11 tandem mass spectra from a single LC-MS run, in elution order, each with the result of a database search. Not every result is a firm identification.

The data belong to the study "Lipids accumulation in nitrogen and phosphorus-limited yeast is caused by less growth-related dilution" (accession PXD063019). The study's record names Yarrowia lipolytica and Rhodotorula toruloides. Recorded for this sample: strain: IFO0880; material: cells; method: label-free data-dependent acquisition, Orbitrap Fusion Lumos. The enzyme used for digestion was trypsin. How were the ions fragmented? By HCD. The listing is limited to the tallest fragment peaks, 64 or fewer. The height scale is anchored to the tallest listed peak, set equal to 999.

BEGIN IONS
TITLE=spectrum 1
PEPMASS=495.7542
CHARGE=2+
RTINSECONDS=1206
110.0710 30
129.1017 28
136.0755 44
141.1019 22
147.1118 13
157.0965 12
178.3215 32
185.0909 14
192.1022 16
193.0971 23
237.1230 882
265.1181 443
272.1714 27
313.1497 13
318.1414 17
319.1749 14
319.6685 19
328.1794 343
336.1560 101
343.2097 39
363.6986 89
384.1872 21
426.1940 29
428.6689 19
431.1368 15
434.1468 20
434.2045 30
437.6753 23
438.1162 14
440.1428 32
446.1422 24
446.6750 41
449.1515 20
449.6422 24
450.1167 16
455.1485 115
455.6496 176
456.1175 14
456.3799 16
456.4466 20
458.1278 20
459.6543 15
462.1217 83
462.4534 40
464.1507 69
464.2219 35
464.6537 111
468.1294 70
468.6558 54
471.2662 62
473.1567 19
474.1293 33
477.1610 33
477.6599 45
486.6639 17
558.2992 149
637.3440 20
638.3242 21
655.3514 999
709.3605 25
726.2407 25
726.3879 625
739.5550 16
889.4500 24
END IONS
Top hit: TYAPSQAPR
How sure: very strong, 99%
Could also be: none in contention
Peaks accounted for: y2 at 272.17; y3 at 343.21; y4 at 471.27; y5 at 558.30; y6 at 655.35; y6++ at 328.18; y7 at 726.39; y7++ at 363.70; y8 at 889.45; b2 at 265.12; b3 at 336.16; y6-H2O at 637.34; y6-NH3 at 638.32; y6-H2O++ at 319.17; y6-NH3++ at 319.67; y7-NH3 at 709.36; b3-H2O at 318.14; a2 at 237.12; internal-PS-CO at 157.10; internal-PS at 185.09; internal-PSQ at 313.15; internal-APSQ at 384.19; Y immonium at 136.08

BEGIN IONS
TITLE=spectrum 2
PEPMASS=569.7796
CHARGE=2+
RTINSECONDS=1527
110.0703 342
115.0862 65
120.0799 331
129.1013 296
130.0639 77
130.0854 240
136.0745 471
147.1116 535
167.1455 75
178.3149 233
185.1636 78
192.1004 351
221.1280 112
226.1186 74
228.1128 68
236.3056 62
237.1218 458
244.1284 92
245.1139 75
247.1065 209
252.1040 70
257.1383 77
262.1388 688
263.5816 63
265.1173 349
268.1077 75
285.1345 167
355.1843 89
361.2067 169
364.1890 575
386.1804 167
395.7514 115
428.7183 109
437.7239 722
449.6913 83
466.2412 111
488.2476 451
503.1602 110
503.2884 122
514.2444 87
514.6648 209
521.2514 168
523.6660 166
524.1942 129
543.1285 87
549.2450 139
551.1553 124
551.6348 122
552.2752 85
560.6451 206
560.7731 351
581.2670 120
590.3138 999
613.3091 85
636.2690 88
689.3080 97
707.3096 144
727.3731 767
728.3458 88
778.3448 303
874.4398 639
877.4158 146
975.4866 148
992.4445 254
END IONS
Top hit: YTFHSAAVDK
How sure: very strong, 99%
Could also be: none in contention
Peaks accounted for: y1 at 147.11; y2 at 262.14; y3 at 361.21; y6 at 590.31; y7 at 727.37; y7++ at 364.19; y8 at 874.44; y8++ at 437.72; y9 at 975.49; y9++ at 488.25; b2 at 265.12; b4 at 549.25; b5 at 636.27; b6 at 707.31; b7 at 778.34; b8 at 877.42; b9 at 992.44; y1-H2O at 129.10; y1-NH3 at 130.09; y2-H2O at 244.13; y2-NH3 at 245.11; y7-H2O++ at 355.18; y8-H2O++ at 428.72; b2-H2O at 247.11; b6-H2O at 689.31; a2 at 237.12; a4 at 521.25; precursor-H2O++ at 560.77; internal-FH-CO at 257.14; internal-FH at 285.13; internal-TFH at 386.18; H immonium at 110.07; F immonium at 120.08; Y immonium at 136.07

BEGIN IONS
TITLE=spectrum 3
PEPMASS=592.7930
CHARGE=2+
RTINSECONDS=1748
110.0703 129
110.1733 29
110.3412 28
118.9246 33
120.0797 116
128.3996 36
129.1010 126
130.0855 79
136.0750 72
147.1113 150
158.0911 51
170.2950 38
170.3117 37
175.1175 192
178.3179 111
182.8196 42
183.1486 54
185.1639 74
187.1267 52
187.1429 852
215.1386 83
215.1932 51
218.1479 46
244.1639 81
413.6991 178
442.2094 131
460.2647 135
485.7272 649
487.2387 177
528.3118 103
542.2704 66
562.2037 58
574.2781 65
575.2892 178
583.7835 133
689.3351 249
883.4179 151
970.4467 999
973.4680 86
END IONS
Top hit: TISGHNDWVR
How sure: very strong, 99%
Could also be: none in contention
Peaks accounted for: y1 at 175.12; y3 at 460.26; y4 at 575.29; y5 at 689.34; y6++ at 413.70; y7 at 883.42; y7++ at 442.21; y8 at 970.45; y8++ at 485.73; y9++ at 542.27; b2 at 215.14; y1-NH3 at 158.09; a2 at 187.14; precursor-H2O++ at 583.78; H immonium at 110.07

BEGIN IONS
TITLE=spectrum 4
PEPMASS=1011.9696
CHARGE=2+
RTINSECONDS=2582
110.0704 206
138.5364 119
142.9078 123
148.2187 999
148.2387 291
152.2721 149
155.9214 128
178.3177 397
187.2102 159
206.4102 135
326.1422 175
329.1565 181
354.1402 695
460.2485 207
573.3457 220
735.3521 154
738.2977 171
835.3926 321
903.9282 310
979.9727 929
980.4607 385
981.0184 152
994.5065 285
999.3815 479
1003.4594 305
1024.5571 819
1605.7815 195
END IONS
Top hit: TDHPEASGGM[Oxidation]PPAWLANQK
How sure: strong, 90%
Could also be: none in contention
Peaks accounted for: y4 at 460.25; y9 at 1024.56; y16++ at 835.39; y17++ at 903.93; b3 at 354.14; b7 at 738.30; b10 at 999.38; a3 at 326.14; precursor-CH4SO++ at 979.97; precursor-NH3++ at 1003.46; H immonium at 110.07

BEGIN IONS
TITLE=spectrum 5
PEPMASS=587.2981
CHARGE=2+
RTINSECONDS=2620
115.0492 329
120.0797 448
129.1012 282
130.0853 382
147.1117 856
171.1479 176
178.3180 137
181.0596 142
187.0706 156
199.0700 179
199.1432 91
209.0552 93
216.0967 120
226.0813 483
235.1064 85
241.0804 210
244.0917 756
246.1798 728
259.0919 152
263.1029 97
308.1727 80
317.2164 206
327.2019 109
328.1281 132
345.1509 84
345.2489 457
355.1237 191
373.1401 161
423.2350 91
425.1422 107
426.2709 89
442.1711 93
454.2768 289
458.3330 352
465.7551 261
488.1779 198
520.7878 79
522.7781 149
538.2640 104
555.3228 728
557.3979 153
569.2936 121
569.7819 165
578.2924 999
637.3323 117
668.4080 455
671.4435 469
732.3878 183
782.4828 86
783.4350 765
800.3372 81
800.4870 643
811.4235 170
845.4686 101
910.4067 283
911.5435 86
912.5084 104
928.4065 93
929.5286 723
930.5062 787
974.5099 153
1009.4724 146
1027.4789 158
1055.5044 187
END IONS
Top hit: ENFDLTHAVK
How sure: very strong, 99%
Could also be: none in contention
Peaks accounted for: y1 at 147.11; y2 at 246.18; y3 at 317.22; y4 at 454.28; y5 at 555.32; y6 at 668.41; y7 at 783.44; y8 at 930.51; y8++ at 465.76; y9++ at 522.78; b2 at 244.09; b8 at 928.41; b9 at 1027.48; y1-H2O at 129.10; y1-NH3 at 130.09; b2-H2O at 226.08; b4-H2O at 488.18; b8-H2O at 910.41; b9-H2O at 1009.47; a2 at 216.10; precursor-H2O++ at 578.29; internal-FD-CO at 235.11; internal-FD at 263.10; internal-HAV at 308.17; internal-LTHA at 423.24; F immonium at 120.08
Probable co-eluting peptide: GGEEENVLVVK (2+), giving b2 at 115.05; y3 at 345.25; y4 at 458.33; y5 at 557.40; y6 at 671.44; y7 at 800.49; y8 at 929.53

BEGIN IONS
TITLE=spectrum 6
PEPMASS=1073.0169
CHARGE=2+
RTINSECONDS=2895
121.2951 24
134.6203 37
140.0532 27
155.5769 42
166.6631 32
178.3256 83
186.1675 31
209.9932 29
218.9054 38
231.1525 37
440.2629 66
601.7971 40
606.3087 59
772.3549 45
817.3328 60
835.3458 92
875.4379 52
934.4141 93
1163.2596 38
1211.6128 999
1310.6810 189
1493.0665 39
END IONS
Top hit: GVTM[Oxidation]SDEVVPPAAGGSAYPPAR
How sure: weak, 60%
Could also be: something unlisted, weak, 40%
Peaks accounted for: y4 at 440.26; y9 at 875.44; y13 at 1211.61; y13++ at 606.31; y14 at 1310.68; b8 at 835.35; b9 at 934.41; b8-H2O at 817.33

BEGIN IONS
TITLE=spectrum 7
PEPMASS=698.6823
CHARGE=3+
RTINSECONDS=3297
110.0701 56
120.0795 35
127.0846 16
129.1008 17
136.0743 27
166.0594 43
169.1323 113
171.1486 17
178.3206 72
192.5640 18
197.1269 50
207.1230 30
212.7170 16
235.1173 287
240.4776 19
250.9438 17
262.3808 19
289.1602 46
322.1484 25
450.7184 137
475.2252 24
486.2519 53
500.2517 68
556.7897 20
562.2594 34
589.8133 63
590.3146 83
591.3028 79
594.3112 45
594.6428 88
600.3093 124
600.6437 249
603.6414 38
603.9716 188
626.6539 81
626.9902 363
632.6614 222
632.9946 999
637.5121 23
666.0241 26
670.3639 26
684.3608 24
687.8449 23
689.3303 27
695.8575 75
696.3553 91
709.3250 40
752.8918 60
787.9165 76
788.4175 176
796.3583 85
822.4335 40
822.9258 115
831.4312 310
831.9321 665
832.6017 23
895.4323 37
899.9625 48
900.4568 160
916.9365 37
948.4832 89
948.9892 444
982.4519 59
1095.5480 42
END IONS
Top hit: RFVGHTSDVLSVSFSADNR
How sure: strong, 90%
Could also be: none in contention
Peaks accounted for: y2 at 289.16; y4 at 475.23; y5 at 562.26; y6 at 709.33; y7 at 796.36; y8 at 895.43; y9 at 982.45; y10 at 1095.55; b8++ at 450.72; b9++ at 500.25; b10++ at 556.79; b11++ at 600.31; b11-H2O++ at 591.30; b13-H2O++ at 684.36; H immonium at 110.07; F immonium at 120.08

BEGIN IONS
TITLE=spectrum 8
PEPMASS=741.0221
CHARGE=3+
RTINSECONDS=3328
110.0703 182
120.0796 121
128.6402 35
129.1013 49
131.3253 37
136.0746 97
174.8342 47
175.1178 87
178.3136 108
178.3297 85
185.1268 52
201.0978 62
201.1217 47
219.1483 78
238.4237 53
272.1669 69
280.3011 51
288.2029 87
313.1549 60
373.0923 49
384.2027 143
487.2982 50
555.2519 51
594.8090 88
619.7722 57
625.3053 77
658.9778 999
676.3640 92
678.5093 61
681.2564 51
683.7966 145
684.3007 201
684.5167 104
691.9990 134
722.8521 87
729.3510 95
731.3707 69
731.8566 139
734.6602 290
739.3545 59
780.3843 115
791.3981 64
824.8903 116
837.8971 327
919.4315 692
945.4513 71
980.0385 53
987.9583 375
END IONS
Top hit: FVHYDLEEPERYPEELR
How sure: strong, 90%
Could also be: none in contention
Peaks accounted for: y1 at 175.12; y2 at 288.20; y9++ at 594.81; y12++ at 780.38; y13++ at 837.90; y14++ at 919.43; y15++ at 987.96; y15+++ at 658.98; y16+++ at 692.00; b3 at 384.20; a2 at 219.15; H immonium at 110.07; F immonium at 120.08; Y immonium at 136.07

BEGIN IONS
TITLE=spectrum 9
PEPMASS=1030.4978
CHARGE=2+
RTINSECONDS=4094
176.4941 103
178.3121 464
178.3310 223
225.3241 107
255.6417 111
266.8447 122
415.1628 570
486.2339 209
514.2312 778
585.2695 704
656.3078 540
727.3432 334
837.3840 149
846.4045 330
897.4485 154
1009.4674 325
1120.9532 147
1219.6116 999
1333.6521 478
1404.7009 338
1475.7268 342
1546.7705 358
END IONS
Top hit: C[Nethylmaleimide]SVVAAANPIYGQYDVHK
How sure: strong, 90%
Could also be: none in contention
Peaks accounted for: y7 at 846.40; y8 at 1009.47; y10 at 1219.61; y11 at 1333.65; y12 at 1404.70; y13 at 1475.73; y14 at 1546.77; b3 at 415.16; b4 at 514.23; b5 at 585.27; b6 at 656.31; b7 at 727.34; a4 at 486.23

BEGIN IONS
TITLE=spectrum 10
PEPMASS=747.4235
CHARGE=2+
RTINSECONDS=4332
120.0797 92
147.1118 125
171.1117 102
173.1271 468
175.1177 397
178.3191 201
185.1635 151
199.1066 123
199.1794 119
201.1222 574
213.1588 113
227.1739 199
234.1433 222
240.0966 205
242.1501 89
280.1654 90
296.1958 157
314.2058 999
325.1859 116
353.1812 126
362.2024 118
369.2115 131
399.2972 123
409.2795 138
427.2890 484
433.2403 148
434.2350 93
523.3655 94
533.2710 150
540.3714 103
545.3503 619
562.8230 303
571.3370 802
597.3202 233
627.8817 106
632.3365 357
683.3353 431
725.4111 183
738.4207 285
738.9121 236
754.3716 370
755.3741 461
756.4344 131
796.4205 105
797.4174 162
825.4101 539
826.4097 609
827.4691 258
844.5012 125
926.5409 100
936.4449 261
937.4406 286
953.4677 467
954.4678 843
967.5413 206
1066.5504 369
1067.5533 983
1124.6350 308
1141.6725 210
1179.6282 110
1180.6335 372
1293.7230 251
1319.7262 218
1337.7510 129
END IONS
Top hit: SILLLQAASYAQSK with an M+1 precursor
How sure: strong, 90%
Could also be: none in contention
Peaks accounted for: y1 at 147.11; y2 at 234.14; y3 at 362.20; y4 at 433.24; y6 at 683.34; y7 at 754.37; y8 at 825.41; y9 at 953.47; y10 at 1066.55; y11 at 1179.63; b2 at 201.12; b3 at 314.21; b4 at 427.29; b5 at 540.37; y9-NH3 at 936.44; b3-H2O at 296.20; b4-H2O at 409.28; a2 at 173.13; a4 at 399.30; y7 iso1 at 755.37; y8 iso1 at 826.41; y9-NH3 iso1 at 937.44; y9 iso1 at 954.47; y10 iso1 at 1067.55; y11 iso1 at 1180.63

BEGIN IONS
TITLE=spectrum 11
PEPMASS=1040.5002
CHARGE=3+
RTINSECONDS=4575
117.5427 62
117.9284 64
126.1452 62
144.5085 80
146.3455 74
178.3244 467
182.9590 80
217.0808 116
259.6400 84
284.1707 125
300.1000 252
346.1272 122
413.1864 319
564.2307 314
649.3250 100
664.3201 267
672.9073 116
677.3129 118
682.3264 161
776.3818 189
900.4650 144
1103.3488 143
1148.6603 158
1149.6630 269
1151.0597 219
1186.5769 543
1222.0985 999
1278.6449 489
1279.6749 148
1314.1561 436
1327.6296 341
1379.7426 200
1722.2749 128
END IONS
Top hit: TDEFAIAAMNRPALGSFPSNEWSETIHK
How sure: strong, 90%
Could also be: none in contention
Peaks accounted for: y2 at 284.17; y7 at 900.47; y11 at 1327.63; y11++ at 664.32; y20++ at 1151.06; y21++ at 1186.58; y22++ at 1222.10; y23++ at 1278.64; y24++ at 1314.16; b2 at 217.08; b3 at 346.13; b5 at 564.23; b6 at 677.31; a6 at 649.33